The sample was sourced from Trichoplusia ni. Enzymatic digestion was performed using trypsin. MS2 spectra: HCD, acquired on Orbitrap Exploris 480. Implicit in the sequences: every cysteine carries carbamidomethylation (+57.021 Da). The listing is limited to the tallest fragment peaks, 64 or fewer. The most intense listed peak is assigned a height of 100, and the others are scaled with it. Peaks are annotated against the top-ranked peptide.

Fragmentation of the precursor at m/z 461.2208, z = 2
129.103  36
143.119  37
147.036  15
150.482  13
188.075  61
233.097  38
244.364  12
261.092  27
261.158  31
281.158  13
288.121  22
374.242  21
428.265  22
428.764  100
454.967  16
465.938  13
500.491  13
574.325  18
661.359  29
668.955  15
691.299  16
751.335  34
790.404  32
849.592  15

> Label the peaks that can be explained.
261.158,y(2)
374.242,y(3)
574.325,y(5)
661.359,y(6)
790.404,y(7)
261.092,b(2)
129.103,y(1)-H2O
233.097,a(2)
288.121,internal ESA

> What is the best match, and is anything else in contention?
MESAEINK
Confidence: very high

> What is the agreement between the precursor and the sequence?
Theory gives m/z 461.2209; the error is then -0.3 ppm.

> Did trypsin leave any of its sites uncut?
None present.

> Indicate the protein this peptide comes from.
Kinesin-like protein (LOC113502178, A0A7E5WFC8), residues 553 to 560.